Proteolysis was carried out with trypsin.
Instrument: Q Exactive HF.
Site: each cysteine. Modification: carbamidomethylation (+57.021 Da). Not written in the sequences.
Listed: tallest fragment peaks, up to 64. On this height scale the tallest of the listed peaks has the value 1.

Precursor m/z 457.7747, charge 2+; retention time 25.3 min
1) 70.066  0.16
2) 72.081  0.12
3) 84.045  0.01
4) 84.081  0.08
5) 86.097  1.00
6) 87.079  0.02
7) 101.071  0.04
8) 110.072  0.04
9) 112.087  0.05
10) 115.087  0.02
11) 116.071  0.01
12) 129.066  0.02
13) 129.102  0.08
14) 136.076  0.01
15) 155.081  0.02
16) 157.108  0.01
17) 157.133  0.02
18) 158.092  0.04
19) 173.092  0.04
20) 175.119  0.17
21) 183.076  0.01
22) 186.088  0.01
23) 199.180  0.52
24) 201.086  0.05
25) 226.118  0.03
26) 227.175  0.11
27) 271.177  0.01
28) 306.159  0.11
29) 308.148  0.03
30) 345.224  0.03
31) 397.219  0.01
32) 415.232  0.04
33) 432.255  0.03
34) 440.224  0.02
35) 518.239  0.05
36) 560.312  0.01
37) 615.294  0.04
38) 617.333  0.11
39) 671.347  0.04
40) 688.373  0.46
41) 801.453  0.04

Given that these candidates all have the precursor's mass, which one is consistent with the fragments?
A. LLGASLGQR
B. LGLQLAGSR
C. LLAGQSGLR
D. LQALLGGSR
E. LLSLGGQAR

Choice C (LLAGQSGLR).

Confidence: high, 99%
Peak identities:
- imm(Q-NH3), 84.045
- imm(L/I), 86.097
- imm(Q), 101.071
- imm(R-NH3), 112.087
- internal-AG, 129.066
- y1-H2O, 157.108
- y1-NH3, 158.092
- y1, 175.119
- internal-GQ, 186.088
- a2, 199.180
- b2, 227.175
- y2-NH3, 271.177
- y3, 345.224
- y4-NH3, 415.232
- y4, 432.255
- y5, 560.312
- y6, 617.333
- y7-NH3, 671.347
- y7, 688.373
- y8, 801.453